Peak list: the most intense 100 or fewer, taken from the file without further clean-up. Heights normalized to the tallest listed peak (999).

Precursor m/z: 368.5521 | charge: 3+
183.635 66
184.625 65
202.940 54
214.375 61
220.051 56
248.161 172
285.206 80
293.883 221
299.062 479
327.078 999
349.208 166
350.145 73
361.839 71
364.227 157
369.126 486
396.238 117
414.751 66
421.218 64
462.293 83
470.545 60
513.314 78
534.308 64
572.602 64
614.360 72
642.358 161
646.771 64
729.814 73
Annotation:
mz,ion
248.161,y2
349.208,y3
642.358,b5
462.293,y4
285.206,b2
513.314,b4
614.360,a5
183.635,b3-H2O^2
Best hit: RKVEELTTK (confidence 0.99)
PTMs: none
Elemental formula: C47H86N14O16
Monoisotopic mass: 1102.6346 Da
Bonds covered: 5 of 8
Source protein: ATP-dependent RNA helicase eIF4A (TIF1, P10081)
Precursor neutral mass: 1102.634 Da
Stretches of unproven order: R1-K2, V3-E4, T8-K9

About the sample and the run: Sampled organism(s): Saccharomyces cerevisiae. Recorded for this sample: material: affinity pull-down eluate. The digestion used trypsin. Recorded on Orbitrap Fusion Lumos. Fragment m/z values are singly charged equivalents where a charge could be assigned, and as recorded otherwise.